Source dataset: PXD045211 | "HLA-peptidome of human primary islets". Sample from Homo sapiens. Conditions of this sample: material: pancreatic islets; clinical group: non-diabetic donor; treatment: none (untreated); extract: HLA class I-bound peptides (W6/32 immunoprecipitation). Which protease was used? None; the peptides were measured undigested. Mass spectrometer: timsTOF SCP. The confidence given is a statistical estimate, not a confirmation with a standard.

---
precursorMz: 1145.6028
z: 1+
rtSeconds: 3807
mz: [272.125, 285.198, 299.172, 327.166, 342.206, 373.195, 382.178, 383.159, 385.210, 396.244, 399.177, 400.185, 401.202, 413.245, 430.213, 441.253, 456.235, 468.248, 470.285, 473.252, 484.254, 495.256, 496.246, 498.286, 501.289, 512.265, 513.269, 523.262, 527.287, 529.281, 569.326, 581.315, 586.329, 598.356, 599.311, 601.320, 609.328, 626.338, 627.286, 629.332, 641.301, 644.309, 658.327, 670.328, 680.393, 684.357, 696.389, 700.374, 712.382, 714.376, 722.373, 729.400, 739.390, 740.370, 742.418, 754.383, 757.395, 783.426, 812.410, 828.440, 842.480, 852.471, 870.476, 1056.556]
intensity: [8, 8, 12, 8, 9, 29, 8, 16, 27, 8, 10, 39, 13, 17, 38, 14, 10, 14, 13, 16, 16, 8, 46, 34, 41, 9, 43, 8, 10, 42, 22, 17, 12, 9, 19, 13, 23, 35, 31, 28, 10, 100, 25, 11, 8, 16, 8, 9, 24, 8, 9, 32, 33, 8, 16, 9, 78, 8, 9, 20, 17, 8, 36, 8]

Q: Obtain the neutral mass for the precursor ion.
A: 1144.596 Da = 1 × (m/z − 1.00728).

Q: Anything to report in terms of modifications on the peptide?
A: None.

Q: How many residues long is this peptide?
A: 11 residues.

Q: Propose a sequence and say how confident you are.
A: MLQGVDLLADA
Assignment confidence: 99%
Close rivals: none

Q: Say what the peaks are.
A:
ion	m/z
internal-GVD	272.125
internal-LQG	299.172
internal-DLL	342.206
b3	373.195
internal-GVDL	385.210
internal-QGVD	400.185
internal-DLLA	413.245
b4	430.213
a5	501.289
b5	529.281
y6-H2O	599.311
b6-NH3	627.286
b6	644.309
a7	729.400
b7-H2O	739.390
b7-NH3	740.370
b7	757.395
a8	842.480
b8-H2O	852.471
b8	870.476
b10	1056.556

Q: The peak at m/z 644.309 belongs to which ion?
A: m/z: 644.309 | Ion: b6 | Description: the first 6 residues (MLQGVD), charge 1+

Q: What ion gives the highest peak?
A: m/z: 644.309 | Ion: b6 | Description: the first 6 residues (MLQGVD), charge 1+